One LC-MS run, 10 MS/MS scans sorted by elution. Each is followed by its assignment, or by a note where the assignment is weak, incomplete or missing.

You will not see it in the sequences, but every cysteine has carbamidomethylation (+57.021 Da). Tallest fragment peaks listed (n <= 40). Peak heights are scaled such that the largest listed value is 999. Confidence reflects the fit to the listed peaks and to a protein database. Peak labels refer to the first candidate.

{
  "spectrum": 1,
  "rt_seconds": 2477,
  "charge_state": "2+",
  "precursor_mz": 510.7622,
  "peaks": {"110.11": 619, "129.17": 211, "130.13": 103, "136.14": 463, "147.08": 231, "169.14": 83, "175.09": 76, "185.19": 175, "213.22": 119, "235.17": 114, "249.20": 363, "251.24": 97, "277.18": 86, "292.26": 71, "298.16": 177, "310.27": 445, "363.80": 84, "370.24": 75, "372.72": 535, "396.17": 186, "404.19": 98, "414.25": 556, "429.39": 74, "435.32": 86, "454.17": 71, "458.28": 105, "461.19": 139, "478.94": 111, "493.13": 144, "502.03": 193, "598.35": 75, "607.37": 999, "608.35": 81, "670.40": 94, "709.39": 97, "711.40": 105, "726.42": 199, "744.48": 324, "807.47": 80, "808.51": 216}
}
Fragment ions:
* 147.08 = y1
* 310.27 = y2
* 607.37 = y5
* 744.48 = y6
* 372.72 = y6++
* 429.39 = y7++
* 277.18 = b2
* 414.25 = b3
* 711.40 = b6
* 129.17 = y1-H2O
* 292.26 = y2-H2O
* 726.42 = y6-H2O
* 396.17 = b3-H2O
* 249.20 = a2
* 502.03 = precursor-H2O++
* 110.11 = immonium H
* 608.35 = y5 isotope
Candidate peptides:
1. YLHPAEYK, 95%
Bond coverage: 5 of 7
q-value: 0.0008
Residues the ladder does not order: P4-E6

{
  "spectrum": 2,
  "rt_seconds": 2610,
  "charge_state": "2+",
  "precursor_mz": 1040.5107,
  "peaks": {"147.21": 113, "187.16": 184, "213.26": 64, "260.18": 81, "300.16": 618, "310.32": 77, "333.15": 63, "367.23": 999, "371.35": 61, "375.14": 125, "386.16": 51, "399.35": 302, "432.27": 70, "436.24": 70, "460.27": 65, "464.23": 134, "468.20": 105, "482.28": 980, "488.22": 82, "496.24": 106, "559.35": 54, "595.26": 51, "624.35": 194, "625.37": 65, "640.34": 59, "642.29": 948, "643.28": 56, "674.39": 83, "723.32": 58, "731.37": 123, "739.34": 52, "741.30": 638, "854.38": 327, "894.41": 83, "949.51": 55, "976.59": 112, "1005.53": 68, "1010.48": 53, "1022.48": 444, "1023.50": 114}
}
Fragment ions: no assignments
Candidate peptides: unidentified

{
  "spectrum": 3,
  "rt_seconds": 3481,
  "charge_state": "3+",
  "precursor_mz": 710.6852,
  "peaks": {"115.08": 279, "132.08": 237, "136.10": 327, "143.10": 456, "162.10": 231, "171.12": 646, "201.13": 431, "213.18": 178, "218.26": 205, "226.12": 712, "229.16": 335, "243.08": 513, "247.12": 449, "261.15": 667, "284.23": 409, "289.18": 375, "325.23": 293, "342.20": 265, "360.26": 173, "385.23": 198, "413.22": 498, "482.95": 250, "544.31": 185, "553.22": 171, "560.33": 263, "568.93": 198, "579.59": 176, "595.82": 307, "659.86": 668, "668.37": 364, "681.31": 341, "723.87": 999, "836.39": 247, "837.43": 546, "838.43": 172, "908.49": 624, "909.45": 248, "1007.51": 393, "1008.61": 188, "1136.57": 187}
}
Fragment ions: no assignments
Candidate peptides: not identified

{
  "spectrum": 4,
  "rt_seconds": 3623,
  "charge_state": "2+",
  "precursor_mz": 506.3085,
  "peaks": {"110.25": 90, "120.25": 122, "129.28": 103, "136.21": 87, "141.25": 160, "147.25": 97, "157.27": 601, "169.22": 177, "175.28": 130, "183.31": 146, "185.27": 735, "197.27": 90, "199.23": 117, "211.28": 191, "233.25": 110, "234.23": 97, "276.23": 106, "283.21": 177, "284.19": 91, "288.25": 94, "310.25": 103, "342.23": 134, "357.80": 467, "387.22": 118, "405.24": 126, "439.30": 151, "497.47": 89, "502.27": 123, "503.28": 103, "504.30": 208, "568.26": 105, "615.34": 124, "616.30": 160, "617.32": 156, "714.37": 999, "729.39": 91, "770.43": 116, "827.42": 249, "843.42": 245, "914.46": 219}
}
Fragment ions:
* 147.25 = y1
* 276.23 = y2
* 405.24 = y3
* 504.30 = y4
* 617.32 = y5
* 714.37 = y6
* 357.80 = y6++
* 827.42 = y7
* 185.27 = b2
* 387.22 = y3-H2O
* 157.27 = a2
* 497.47 = precursor-H2O++
Candidate peptides:
1. ALLPLVEEK, 99%
Bond coverage: 7 of 8
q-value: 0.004
Residues the ladder does not order: A1-L2

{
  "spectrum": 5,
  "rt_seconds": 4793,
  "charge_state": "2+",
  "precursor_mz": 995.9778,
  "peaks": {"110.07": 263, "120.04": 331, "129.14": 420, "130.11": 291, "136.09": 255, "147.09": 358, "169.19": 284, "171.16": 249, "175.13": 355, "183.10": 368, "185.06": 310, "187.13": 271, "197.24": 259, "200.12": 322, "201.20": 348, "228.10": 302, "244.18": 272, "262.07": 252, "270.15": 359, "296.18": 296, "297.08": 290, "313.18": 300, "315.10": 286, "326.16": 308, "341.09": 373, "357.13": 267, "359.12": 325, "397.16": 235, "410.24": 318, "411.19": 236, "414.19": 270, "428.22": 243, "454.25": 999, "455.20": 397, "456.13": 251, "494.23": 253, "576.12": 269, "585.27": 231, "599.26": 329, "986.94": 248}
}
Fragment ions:
* 147.09 = y1
* 585.27 = y5
* 200.12 = b2
* 313.18 = b3
* 428.22 = b4
* 129.14 = y1-H2O
* 183.10 = b2-NH3
* 296.18 = b3-NH3
* 410.24 = b4-H2O
* 599.26 = a7
* 986.94 = precursor-H2O++
* 120.04 = immonium F
* 136.09 = immonium Y
Candidate peptides:
1. QALDAAGFTDTAIMSYSTK, 90%
Bond coverage: 5 of 18
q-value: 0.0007
Residues the ladder does not order: Q1-A2, A5-M14, S15-T18

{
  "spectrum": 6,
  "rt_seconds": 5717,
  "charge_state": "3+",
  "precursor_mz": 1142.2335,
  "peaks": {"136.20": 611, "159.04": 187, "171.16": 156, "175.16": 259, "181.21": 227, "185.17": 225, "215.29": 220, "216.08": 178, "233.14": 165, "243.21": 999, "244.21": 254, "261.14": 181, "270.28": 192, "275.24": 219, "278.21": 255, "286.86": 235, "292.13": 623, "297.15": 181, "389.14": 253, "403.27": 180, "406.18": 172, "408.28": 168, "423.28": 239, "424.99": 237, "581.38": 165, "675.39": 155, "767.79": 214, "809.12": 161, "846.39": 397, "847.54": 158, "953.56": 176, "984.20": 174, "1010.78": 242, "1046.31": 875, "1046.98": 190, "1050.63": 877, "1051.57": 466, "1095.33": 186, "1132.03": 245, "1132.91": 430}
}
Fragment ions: no assignments
Candidate peptides: no confident match

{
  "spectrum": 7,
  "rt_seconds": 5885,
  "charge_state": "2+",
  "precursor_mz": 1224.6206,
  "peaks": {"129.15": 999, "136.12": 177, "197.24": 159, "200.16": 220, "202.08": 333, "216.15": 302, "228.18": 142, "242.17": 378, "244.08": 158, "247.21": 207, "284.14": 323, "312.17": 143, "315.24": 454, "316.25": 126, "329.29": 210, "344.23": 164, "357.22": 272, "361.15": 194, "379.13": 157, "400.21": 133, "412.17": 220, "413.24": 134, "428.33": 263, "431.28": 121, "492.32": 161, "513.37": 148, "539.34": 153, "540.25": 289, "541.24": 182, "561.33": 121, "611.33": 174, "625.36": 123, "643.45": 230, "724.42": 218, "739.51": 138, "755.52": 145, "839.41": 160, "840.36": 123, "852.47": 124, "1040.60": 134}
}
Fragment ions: no assignments
Candidate peptides: unknown

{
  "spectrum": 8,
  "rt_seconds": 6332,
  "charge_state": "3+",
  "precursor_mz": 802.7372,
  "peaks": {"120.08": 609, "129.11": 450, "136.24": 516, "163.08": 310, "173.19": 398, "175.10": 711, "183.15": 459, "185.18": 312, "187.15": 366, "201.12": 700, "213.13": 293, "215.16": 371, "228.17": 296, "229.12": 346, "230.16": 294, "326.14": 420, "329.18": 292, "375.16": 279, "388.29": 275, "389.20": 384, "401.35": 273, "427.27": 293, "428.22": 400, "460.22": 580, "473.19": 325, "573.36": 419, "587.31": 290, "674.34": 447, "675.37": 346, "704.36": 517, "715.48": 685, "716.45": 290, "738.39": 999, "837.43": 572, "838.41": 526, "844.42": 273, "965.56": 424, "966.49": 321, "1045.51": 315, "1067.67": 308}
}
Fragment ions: no assignments
Candidate peptides: no peptide assigned

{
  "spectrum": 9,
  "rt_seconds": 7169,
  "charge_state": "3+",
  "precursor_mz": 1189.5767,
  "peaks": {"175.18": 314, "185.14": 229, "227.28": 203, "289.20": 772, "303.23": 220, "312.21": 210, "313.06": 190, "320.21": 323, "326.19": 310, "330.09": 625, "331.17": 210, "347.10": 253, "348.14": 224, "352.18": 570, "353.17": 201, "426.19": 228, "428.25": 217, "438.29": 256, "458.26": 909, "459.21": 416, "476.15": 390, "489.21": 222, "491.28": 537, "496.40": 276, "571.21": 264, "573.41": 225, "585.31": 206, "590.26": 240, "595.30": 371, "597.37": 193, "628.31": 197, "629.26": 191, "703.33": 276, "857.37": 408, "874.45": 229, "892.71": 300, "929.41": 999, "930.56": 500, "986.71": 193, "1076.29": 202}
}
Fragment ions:
* 175.18 = y1
* 289.20 = y3
* 491.28 = y5
* 590.26 = y6
* 703.33 = y7
* 352.18 = y7++
* 929.41 = y9
* 347.10 = b2
* 571.21 = b4-NH3
* 628.31 = b5-NH3
* 930.56 = y9 isotope
Candidate peptides:
1. CWQLGDANPILFIHDVGAGGLSNAMPELVSDGGR, 35%
2. another sequence or form, 65%

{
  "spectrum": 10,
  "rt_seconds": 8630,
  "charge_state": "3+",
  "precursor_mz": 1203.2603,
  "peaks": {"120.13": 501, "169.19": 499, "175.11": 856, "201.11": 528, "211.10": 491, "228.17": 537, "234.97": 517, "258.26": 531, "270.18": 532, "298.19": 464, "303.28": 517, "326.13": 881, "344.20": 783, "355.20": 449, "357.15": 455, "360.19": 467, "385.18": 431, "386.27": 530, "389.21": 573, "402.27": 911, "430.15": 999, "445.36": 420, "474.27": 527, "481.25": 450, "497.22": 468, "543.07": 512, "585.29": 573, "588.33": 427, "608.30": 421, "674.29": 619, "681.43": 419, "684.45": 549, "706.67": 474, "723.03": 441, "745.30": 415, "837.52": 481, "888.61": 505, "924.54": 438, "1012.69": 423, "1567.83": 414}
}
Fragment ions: no assignments
Candidate peptides: no confident match

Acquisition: Taxon: Salmonella phage SPN3US. Cells pelleted, boiled in SDS buffer, separated on 12% SDS-PAGE, each lane cut into six slices, reduced (TCEP), alkylated (iodoacetamide), trypsin digested in gel; HPLC-ESI-MS/MS on Orbitrap Fusion Lumos. Experimental condition: material: cells; medium: M9CA medium with glucose. Protease: trypsin. Instrument: Orbitrap Fusion Lumos. The fragment scans are low resolution (about ±0.5 m/z).